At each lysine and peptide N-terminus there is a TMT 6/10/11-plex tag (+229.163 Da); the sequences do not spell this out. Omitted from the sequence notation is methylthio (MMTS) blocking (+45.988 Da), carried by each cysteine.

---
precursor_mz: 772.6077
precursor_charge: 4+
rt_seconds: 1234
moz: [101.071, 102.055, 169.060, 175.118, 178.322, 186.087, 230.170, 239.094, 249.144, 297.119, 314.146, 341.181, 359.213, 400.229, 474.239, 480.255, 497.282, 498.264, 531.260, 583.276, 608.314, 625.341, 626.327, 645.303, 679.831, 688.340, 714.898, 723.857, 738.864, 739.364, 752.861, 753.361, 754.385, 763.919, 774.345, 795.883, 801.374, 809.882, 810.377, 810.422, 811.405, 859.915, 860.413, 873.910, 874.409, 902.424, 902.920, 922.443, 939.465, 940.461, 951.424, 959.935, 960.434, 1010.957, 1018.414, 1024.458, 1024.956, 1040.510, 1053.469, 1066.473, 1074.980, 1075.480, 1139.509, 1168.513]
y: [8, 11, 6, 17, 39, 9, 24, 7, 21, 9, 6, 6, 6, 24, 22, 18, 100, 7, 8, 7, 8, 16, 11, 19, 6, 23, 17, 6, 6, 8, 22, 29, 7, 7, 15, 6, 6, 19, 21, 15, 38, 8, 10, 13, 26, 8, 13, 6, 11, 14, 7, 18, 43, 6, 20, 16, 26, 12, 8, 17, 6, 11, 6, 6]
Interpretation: EDGNEEDKENQGDETQGQ(+0.98)QPPQR
Match confidence: favoured
Lower-ranked matches: EDGNEEDKENQGDETQGQQ(+0.98)PPQR [outside chance]
Taxon: Mus musculus
Neutral mass: 3086.402 Da
Annotated peaks, taking the likeliest candidate: 497.282 y(4) | 811.405 y(7) | 753.361 b(9)++ iso1 | 874.409 b(11)++ iso1 | 1024.956 b(14)++ iso1 | 230.170 intact tag | 400.229 y(3) | 688.340 b(8)++ | 752.861 b(9)++ | 474.239 b(2) | 810.377 b(10)++ iso1 | 249.144 y(4)++ | 1018.414 b(7) | 809.882 b(10)++ | 645.303 b(4) | 480.255 y(4)-NH3 | 959.935 b(13)++ | 1066.473 b(15)-NH3++ | 175.118 y(1) | 1024.458 b(14)++ | 625.341 y(5) | 774.345 b(5) | 940.461 y(8) iso1 | 902.920 b(12)++ iso1 | 873.910 b(11)++ | 1040.510 y(9) | 939.465 y(8) | 102.055 imm. E | 1075.480 b(15)++ iso1 | 186.087 internal-QG | 902.424 b(12)++ | 101.071 imm. Q | 531.260 b(3) | 608.314 y(5)-NH3 | 754.385 y(6) | 951.424 b(13)-NH3++ | 679.831 b(8)-NH3++ | 359.213 b(1) | 801.374 b(10)-NH3++ | 1074.980 b(15)++ | 922.443 y(8)-NH3

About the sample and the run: The sample was prepared from Mus musculus. Peptides were generated by digestion with trypsin. Spectra from Orbitrap Fusion Lumos.